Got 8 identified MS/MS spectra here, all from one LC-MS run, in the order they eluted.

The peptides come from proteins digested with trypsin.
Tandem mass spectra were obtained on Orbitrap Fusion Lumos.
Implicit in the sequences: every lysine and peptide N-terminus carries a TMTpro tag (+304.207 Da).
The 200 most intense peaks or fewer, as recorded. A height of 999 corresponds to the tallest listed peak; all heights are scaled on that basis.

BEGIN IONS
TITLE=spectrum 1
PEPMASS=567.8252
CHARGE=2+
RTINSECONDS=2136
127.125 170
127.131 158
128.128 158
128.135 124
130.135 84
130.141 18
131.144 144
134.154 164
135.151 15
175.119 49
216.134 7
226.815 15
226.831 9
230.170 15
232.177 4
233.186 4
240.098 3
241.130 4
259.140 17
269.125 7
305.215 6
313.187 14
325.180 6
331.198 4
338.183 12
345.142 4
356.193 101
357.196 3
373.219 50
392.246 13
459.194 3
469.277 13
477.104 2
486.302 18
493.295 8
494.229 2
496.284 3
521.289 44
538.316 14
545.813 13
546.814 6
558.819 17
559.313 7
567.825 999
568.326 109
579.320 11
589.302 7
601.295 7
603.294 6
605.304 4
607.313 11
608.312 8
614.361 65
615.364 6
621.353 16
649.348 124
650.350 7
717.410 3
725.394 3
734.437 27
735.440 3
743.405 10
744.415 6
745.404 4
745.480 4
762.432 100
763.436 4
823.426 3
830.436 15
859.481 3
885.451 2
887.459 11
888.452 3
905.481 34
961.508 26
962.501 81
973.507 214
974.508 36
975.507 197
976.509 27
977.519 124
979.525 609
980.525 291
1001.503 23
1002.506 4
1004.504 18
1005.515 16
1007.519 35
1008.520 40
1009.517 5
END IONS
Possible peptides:
1) SEQLPTR [0.99]
Intensity explained: 59%; Bond coverage: 6 of 6
Fragment matches: 127.125 -> reporter; 127.131 -> reporter; 128.128 -> reporter; 128.135 -> reporter; 130.135 -> reporter; 130.141 -> reporter; 131.144 -> reporter; 134.154 -> reporter; 135.151 -> reporter; 175.119 -> y1; 259.140 -> y2-NH3; 305.215 -> cleaved tag; 356.193 -> y3-NH3; 357.196 -> y3-NH3 M+1; 373.219 -> y3; 392.246 -> b1; 469.277 -> y4-NH3; 486.302 -> y4; 493.295 -> a2; 521.289 -> b2; 558.819 -> p-H2O++; 559.313 -> p-NH3++; 567.825 -> p++; 568.326 -> p++ M+1; 614.361 -> y5; 615.364 -> y5 M+1; 621.353 -> a3; 649.348 -> b3; 650.350 -> b3 M+1; 725.394 -> y6-H2O; 734.437 -> a4; 735.440 -> a4 M+1; 743.405 -> y6; 744.415 -> y6 M+1; 745.404 -> b4-NH3; 762.432 -> b4; 763.436 -> b4 M+1; 859.481 -> b5

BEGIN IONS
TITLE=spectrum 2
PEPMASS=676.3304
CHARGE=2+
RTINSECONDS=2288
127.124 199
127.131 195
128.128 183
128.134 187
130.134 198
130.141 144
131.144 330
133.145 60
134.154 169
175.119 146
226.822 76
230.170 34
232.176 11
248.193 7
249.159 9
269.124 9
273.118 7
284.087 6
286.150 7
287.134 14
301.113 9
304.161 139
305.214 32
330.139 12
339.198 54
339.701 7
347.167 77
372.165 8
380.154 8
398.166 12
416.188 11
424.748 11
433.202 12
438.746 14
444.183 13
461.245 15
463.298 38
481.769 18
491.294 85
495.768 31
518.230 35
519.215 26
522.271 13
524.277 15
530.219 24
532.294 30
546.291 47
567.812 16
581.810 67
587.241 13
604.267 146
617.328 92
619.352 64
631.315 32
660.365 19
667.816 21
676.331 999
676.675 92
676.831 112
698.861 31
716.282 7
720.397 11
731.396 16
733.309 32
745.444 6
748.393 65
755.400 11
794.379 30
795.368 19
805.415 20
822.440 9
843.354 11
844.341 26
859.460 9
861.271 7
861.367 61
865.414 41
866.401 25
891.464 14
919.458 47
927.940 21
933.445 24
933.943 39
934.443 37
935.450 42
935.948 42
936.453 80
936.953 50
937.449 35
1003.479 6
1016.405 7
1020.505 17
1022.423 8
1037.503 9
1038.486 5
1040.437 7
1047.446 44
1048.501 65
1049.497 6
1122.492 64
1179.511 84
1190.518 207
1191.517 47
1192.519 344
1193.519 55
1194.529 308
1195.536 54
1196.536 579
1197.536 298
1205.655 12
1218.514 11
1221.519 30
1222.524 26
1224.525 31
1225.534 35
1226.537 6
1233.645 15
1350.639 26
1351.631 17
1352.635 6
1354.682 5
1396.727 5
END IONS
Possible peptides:
1) WQEGNEER [0.99]
Intensity explained: 50%; Bond coverage: 7 of 7
Fragment matches: 127.124 -> reporter; 127.131 -> reporter; 128.128 -> reporter; 128.134 -> reporter; 130.134 -> reporter; 130.141 -> reporter; 131.144 -> reporter; 133.145 -> reporter; 134.154 -> reporter; 175.119 -> y1; 286.150 -> y2-H2O; 287.134 -> y2-NH3; 301.113 -> internal EGN; 304.161 -> y2; 305.214 -> cleaved tag; 433.202 -> y3; 463.298 -> a1; 491.294 -> b1; 530.219 -> y4-NH3; 587.241 -> y5-NH3; 604.267 -> y5; 619.352 -> b2; 667.816 -> p-NH3++; 676.331 -> p++; 676.831 -> p++ M+1; 716.282 -> y6-NH3; 720.397 -> a3; 733.309 -> y6; 748.393 -> b3; 805.415 -> b4; 843.354 -> y7-H2O; 844.341 -> y7-NH3; 861.367 -> y7; 891.464 -> a5; 919.458 -> b5; 1020.505 -> a6; 1048.501 -> b6; 1049.497 -> b6 M+1
Probable co-eluting peptide: RTDAQNTAAYIGNGDR [z=3] - 347.167 -> y3; 518.230 -> y5; 631.315 -> y6; 794.379 -> y7; 865.414 -> y8; 936.453 -> y9; 1037.503 -> y10; 1233.645 -> b9; 1350.639 -> y13

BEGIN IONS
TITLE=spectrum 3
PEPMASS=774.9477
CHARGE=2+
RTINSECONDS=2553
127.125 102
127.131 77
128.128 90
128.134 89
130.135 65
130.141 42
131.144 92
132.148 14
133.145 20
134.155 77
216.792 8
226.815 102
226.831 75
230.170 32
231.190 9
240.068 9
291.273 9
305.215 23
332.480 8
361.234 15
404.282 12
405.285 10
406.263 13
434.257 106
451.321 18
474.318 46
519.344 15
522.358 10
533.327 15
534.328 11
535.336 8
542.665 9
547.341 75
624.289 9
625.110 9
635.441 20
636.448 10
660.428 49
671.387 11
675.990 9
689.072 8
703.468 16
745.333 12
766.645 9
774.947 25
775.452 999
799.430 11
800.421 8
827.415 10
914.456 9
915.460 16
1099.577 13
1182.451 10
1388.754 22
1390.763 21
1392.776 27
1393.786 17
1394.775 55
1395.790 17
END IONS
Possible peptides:
1) VEHEDIAK [0.90]
Intensity explained: 30%; Bond coverage: 6 of 7
Fragment matches: 127.125 -> reporter; 127.131 -> reporter; 128.128 -> reporter; 128.134 -> reporter; 130.135 -> reporter; 130.141 -> reporter; 131.144 -> reporter; 132.148 -> reporter; 133.145 -> reporter; 134.155 -> reporter; 305.215 -> cleaved tag; 404.282 -> b1; 451.321 -> y1; 522.358 -> y2; 533.327 -> b2; 635.441 -> y3; 636.448 -> y3 M+1; 774.947 -> p++; 799.430 -> b4; 914.456 -> b5

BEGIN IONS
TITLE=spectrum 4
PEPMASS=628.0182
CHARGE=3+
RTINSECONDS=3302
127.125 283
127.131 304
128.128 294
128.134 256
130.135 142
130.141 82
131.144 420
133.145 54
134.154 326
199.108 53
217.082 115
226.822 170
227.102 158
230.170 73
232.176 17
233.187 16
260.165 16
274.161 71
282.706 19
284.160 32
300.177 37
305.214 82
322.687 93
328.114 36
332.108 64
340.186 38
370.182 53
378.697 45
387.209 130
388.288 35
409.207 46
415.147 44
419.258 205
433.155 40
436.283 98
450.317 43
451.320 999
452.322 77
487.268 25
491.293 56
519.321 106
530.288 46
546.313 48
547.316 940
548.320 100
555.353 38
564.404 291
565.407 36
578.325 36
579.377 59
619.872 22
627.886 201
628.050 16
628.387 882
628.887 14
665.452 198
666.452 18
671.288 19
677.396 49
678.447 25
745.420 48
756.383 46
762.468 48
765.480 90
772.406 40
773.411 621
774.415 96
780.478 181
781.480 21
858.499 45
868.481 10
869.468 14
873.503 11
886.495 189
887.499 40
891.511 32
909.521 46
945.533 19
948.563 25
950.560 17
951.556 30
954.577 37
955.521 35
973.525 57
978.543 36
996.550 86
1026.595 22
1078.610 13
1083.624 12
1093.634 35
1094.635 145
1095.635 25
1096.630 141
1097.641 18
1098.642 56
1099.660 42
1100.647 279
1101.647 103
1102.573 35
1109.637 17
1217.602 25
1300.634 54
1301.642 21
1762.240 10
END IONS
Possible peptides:
1) NQPELSEDTIK [0.99]
Intensity explained: 68%; Bond coverage: 9 of 10
Fragment matches: 127.125 -> reporter; 127.131 -> reporter; 128.128 -> reporter; 128.134 -> reporter; 130.135 -> reporter; 130.141 -> reporter; 131.144 -> reporter; 133.145 -> reporter; 134.154 -> reporter; 199.108 -> internal PE-CO; 217.082 -> internal SE; 227.102 -> internal PE; 282.706 -> y2++; 305.214 -> cleaved tag; 332.108 -> internal SED; 340.186 -> internal PEL; 419.258 -> b1; 433.155 -> internal SEDT; 451.320 -> y1; 452.322 -> y1 M+1; 519.321 -> a2; 530.288 -> b2-NH3; 546.313 -> y7-H2O++; 547.316 -> b2; 548.320 -> b2 M+1; 564.404 -> y2; 565.407 -> y2 M+1; 665.452 -> y3; 666.452 -> y3 M+1; 671.288 -> internal PELSED; 745.420 -> a4; 756.383 -> b4-NH3; 762.468 -> y4-H2O; 773.411 -> b4; 774.415 -> b4 M+1; 780.478 -> y4; 781.480 -> y4 M+1; 858.499 -> a5; 868.481 -> b5-H2O; 869.468 -> b5-NH3; 886.495 -> b5; 887.499 -> b5 M+1; 891.511 -> y5-H2O; 909.521 -> y5; 945.533 -> a6; 955.521 -> b6-H2O; 973.525 -> b6; 978.543 -> y6-H2O; 996.550 -> y6; 1102.573 -> b7; 1109.637 -> y7; 1217.602 -> b8; 1300.634 -> b9-H2O; 1301.642 -> b9-H2O M+1

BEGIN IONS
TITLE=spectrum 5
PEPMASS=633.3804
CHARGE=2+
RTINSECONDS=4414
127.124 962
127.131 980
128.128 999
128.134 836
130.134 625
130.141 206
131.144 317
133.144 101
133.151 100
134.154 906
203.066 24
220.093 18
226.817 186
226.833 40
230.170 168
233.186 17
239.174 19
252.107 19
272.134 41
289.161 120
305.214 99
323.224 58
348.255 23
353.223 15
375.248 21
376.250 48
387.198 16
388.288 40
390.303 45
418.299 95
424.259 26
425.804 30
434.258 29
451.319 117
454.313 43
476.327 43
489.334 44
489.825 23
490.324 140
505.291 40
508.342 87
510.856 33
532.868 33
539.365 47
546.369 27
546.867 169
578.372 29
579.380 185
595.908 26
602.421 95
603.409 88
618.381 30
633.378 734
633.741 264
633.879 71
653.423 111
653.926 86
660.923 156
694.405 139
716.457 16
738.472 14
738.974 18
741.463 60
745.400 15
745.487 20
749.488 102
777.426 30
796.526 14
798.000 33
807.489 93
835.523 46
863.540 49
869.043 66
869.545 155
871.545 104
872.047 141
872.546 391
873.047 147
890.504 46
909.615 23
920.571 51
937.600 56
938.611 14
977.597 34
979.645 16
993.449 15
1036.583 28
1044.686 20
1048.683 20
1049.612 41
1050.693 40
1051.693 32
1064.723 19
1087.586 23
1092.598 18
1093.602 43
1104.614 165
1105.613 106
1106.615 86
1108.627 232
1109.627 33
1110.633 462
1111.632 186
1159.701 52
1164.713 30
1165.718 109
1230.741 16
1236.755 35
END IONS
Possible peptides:
1) ALLFVENR [0.90]
Intensity explained: 55%; Bond coverage: 5 of 7
Fragment matches: 127.124 -> reporter; 127.131 -> reporter; 128.128 -> reporter; 128.134 -> reporter; 130.134 -> reporter; 130.141 -> reporter; 131.144 -> reporter; 133.144 -> reporter; 133.151 -> reporter; 134.154 -> reporter; 272.134 -> y2-NH3; 289.161 -> y2; 305.214 -> cleaved tag; 348.255 -> a1; 376.250 -> b1; 489.334 -> b2; 602.421 -> b3; 633.378 -> p++; 633.879 -> p++ M+1; 749.488 -> b4; 777.426 -> y6; 890.504 -> y7; 977.597 -> b6
Probable co-eluting peptide: LKELIDAGK [z=3] - 451.319 -> y1; 508.342 -> y2; 579.380 -> y3; 694.405 -> y4; 807.489 -> y5; 920.571 -> y6; 979.645 -> b3; 1049.612 -> y7

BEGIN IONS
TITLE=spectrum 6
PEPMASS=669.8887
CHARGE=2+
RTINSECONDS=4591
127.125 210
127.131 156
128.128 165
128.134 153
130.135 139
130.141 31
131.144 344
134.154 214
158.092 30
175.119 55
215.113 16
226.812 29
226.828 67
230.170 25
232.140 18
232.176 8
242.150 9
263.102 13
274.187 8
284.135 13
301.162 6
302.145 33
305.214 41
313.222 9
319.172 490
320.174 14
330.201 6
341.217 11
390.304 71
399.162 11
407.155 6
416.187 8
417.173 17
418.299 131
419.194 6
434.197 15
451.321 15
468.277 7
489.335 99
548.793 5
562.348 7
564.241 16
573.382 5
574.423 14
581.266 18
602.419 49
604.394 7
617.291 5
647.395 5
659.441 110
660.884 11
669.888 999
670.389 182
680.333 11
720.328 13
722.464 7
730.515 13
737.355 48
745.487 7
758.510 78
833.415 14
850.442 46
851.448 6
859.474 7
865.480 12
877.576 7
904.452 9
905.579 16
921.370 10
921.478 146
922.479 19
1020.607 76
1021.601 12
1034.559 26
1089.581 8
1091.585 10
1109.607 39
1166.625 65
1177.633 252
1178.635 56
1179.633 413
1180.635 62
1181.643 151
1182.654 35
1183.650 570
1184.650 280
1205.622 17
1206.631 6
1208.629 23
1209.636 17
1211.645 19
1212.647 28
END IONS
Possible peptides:
1) IALGVFDSGR [0.99]
Intensity explained: 65%; Bond coverage: 9 of 9
Fragment matches: 127.125 -> reporter; 127.131 -> reporter; 128.128 -> reporter; 128.134 -> reporter; 130.135 -> reporter; 130.141 -> reporter; 131.144 -> reporter; 134.154 -> reporter; 158.092 -> y1-NH3; 175.119 -> y1; 215.113 -> y2-NH3; 232.140 -> y2; 242.150 -> internal ALG; 263.102 -> internal FD; 301.162 -> y3-H2O; 302.145 -> y3-NH3; 305.214 -> cleaved tag; 319.172 -> y3; 320.174 -> y3 M+1; 341.217 -> internal ALGV; 390.304 -> a1; 407.155 -> internal FDSG; 416.187 -> y4-H2O; 417.173 -> y4-NH3; 418.299 -> b1; 419.194 -> internal GVFD; 434.197 -> y4; 489.335 -> b2; 564.241 -> y5-NH3; 574.423 -> a3; 581.266 -> y5; 602.419 -> b3; 659.441 -> b4; 660.884 -> p-H2O++; 669.888 -> p++; 670.389 -> p++ M+1; 680.333 -> y6; 720.328 -> y7-NH3; 730.515 -> a5; 737.355 -> y7; 758.510 -> b5; 833.415 -> y8-NH3; 850.442 -> y8; 851.448 -> y8 M+1; 904.452 -> y9-NH3; 905.579 -> b6; 921.478 -> y9; 922.479 -> y9 M+1; 1020.607 -> b7

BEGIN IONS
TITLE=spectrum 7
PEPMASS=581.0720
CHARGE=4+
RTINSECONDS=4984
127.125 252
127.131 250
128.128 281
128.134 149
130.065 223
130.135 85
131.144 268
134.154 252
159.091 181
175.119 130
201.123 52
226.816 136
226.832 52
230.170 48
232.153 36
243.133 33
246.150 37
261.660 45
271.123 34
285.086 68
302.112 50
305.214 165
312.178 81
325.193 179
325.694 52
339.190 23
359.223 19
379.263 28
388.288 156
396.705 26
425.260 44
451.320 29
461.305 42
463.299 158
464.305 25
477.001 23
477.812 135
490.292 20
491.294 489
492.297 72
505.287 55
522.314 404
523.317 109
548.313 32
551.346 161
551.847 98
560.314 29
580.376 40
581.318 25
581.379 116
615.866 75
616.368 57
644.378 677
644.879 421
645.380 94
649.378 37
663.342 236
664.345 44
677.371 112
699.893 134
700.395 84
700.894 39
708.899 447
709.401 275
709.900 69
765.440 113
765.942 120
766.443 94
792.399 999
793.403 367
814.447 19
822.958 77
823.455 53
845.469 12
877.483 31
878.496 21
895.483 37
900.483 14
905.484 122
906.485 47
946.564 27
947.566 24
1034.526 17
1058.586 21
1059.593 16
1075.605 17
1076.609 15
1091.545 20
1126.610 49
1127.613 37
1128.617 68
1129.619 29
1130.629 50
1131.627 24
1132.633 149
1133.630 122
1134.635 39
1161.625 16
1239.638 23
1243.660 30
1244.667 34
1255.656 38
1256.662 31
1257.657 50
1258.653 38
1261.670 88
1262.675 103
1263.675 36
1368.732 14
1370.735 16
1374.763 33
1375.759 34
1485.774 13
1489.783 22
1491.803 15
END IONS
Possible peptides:
1) WWDLEGEFKPLHR [0.99]
Intensity explained: 73%; Bond coverage: 12 of 12
Fragment matches: 127.125 -> reporter; 127.131 -> reporter; 128.128 -> reporter; 128.134 -> reporter; 130.135 -> reporter; 131.144 -> reporter; 134.154 -> reporter; 159.091 -> immonium W; 175.119 -> y1; 243.133 -> internal LE; 261.660 -> y4++; 302.112 -> internal WD; 305.214 -> cleaved tag; 312.178 -> y2; 425.260 -> y3; 463.299 -> a1; 464.305 -> a1 M+1; 477.812 -> y5++; 491.294 -> b1; 492.297 -> b1 M+1; 505.287 -> y4-NH3; 522.314 -> y4; 523.317 -> y4 M+1; 551.346 -> y6++; 551.847 -> y6++ M+1; 580.376 -> internal FK; 615.866 -> y7++; 616.368 -> y7++ M+1; 644.378 -> y8++; 644.879 -> y8++ M+1; 645.380 -> y8++ M+2; 649.378 -> a2; 677.371 -> b2; 699.893 -> y9-H2O++; 700.395 -> y9-H2O++ M+1; 700.894 -> y9-H2O++ M+2; 708.899 -> y9++; 709.401 -> y9++ M+1; 709.900 -> y9++ M+2; 765.440 -> y10++; 765.942 -> y10++ M+1; 766.443 -> internal GEFK; 792.399 -> b3; 793.403 -> b3 M+1; 814.447 -> y11-NH3++; 822.958 -> y11++; 823.455 -> y11++ M+1; 877.483 -> a4; 900.483 -> b9++; 905.484 -> b4; 906.485 -> b4 M+1; 1034.526 -> b5; 1091.545 -> b6

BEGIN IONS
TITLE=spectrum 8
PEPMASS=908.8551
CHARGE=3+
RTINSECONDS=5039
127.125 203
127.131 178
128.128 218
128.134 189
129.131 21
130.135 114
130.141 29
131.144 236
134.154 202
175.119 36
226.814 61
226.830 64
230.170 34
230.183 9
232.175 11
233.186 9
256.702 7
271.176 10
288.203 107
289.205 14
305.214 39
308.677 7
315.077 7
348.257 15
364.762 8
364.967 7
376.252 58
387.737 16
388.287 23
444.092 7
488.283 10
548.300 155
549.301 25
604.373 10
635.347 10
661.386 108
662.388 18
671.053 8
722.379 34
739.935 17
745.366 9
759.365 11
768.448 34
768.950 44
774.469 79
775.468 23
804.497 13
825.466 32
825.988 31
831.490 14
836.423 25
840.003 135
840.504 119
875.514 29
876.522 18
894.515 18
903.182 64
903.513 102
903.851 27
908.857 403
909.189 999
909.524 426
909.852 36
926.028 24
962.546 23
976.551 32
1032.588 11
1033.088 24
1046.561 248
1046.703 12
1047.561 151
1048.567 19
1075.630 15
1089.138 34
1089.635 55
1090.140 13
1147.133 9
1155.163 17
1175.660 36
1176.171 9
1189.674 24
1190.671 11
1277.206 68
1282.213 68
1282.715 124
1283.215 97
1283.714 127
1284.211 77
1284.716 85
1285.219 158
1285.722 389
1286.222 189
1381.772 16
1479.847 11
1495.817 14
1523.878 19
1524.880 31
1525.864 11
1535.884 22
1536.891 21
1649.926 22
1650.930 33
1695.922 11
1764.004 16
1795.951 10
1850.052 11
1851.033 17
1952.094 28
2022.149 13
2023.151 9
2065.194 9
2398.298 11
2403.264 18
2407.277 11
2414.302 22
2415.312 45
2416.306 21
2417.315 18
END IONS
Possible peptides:
1) AGDIITSLNGKPLNSFAELR [0.99]
Intensity explained: 71%; Bond coverage: 16 of 19
Fragment matches: 127.125 -> reporter; 127.131 -> reporter; 128.128 -> reporter; 128.134 -> reporter; 129.131 -> reporter; 130.135 -> reporter; 130.141 -> reporter; 131.144 -> reporter; 134.154 -> reporter; 175.119 -> y1; 271.176 -> y2-NH3; 288.203 -> y2; 289.205 -> y2 M+1; 305.214 -> cleaved tag; 348.257 -> a1; 376.252 -> b1; 488.283 -> y4; 548.300 -> b3; 549.301 -> b3 M+1; 604.373 -> internal NGK; 635.347 -> y5; 661.386 -> b4; 662.388 -> b4 M+1; 722.379 -> y6; 739.935 -> y10++; 768.448 -> y11++; 768.950 -> y11++ M+1; 774.469 -> b5; 775.468 -> b5 M+1; 825.466 -> y12++; 831.490 -> b11-NH3++; 836.423 -> y7; 840.003 -> b11++; 840.504 -> b11++ M+1; 875.514 -> b6; 876.522 -> b6 M+1; 903.182 -> p-NH3+++; 903.513 -> p-NH3+++ M+1; 903.851 -> p-NH3+++ M+2; 908.857 -> p+++; 909.189 -> p+++ M+1; 909.524 -> p+++ M+2; 909.852 -> p+++ M+3; 962.546 -> b7; 1032.588 -> y16++; 1033.088 -> y16++ M+1; 1046.561 -> y9; 1047.561 -> y9 M+1; 1048.567 -> y9 M+2; 1075.630 -> b8; 1089.138 -> y17++; 1089.635 -> y17++ M+1; 1090.140 -> y17++ M+2; 1189.674 -> b9; 1190.671 -> b9 M+1; 1535.884 -> y11; 1536.891 -> y11 M+1; 1649.926 -> y12; 1650.930 -> y12 M+1; 1850.052 -> y14